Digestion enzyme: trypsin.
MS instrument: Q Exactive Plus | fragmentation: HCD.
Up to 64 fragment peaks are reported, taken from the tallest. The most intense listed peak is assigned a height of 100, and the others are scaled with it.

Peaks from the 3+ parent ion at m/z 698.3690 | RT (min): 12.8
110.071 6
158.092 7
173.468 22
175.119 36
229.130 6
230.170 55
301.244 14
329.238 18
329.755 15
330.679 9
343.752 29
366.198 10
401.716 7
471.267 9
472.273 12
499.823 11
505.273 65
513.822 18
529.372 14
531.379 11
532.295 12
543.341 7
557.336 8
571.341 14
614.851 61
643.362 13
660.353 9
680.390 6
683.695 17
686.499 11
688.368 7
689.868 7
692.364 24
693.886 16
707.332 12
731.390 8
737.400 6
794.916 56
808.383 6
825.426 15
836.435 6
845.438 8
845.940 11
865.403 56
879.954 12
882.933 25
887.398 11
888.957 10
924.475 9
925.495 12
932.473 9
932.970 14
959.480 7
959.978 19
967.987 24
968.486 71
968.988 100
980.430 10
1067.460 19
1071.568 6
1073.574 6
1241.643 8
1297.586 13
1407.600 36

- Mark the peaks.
  175.119: y1 +R, 505.273: y5, 707.332: y7 +SD, 808.383: y8 +T, 865.403: y9 +G, 980.430: y10 +D, 1067.460: y11 +S, 1407.600: y15, 882.933: y16^2+ +K[TMT6plex], 329.238: b1 +[TMT6plex]-V, 686.499: b2 +K[TMT6plex], 343.752: b2^2+, 513.822: b6^2+, 557.336: b7^2+ +S, 614.851: b8^2+ +D, 643.362: b9^2+ +G, 693.886: b10^2+ +T, 737.400: b11^2+ +S, 794.916: b12^2+ +D, 845.438: b13^2+ +T, 888.957: b14^2+ +S, 924.475: b15^2+ +A, 158.092: y1-NH3, 229.130: y2-NH3, 836.435: b13-H2O^2+, 879.954: b14-H2O^2+, 301.244: a1, 692.364: precursor-H2O^3+, 230.170: cleaved tag, 845.940: b13^2+ M+1

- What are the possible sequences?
  [TMT6plex]-VK[TMT6plex]PGGESDGTSDTSAAR
Assignment confidence: 99%
Other candidates: none close

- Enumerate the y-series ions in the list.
  y1, y5, y7, y8, y9, y10, y11, y15 and y16.